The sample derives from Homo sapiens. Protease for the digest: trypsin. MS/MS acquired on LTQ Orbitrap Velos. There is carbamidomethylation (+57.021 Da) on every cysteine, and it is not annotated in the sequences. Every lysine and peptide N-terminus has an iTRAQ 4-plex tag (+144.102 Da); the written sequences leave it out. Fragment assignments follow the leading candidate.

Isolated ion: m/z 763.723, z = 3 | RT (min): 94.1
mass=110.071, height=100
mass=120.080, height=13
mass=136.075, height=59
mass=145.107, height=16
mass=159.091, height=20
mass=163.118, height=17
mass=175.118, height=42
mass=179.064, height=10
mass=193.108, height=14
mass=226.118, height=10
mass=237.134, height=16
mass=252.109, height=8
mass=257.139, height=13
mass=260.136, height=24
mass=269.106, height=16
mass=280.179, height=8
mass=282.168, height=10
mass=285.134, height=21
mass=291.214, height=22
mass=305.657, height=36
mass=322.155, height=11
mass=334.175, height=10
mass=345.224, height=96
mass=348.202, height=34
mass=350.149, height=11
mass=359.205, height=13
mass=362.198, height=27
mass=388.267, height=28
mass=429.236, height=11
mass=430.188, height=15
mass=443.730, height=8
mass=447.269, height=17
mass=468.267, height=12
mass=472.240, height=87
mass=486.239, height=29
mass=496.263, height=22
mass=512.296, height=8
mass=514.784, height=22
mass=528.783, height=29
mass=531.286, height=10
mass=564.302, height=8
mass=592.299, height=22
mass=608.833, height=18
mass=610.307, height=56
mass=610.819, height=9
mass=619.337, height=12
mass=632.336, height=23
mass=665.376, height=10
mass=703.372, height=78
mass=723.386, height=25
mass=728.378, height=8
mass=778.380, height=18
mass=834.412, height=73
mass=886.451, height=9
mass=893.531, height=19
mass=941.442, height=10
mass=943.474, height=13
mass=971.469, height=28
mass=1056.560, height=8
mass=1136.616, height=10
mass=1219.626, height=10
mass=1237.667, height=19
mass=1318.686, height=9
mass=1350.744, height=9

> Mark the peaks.
y1 175.118, y3 345.224, y5 531.286, y6 632.336, y7 703.372, y8 834.412, y9 971.469, y9^2 486.239, b1 260.136, b2 359.205, b3 496.263, b4 610.307, b4^2 305.657, b5 723.386, b5^2 362.198, b6 886.451, b6^2 443.730, b7 943.474, b7^2 472.240, b8 1056.560, b8^2 528.783, b9 1219.626, b10 1318.686, b11^2 728.378, y5-H2O^2 257.139, b4-H2O 592.299, a3 468.267, int VH 237.134, int HN 252.109, int HM 269.106, int IYG 334.175, immonium H 110.071, immonium Y 136.075, tag ion 145.107

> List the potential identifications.
DVHNIYGLYVHMATADGLR, 99%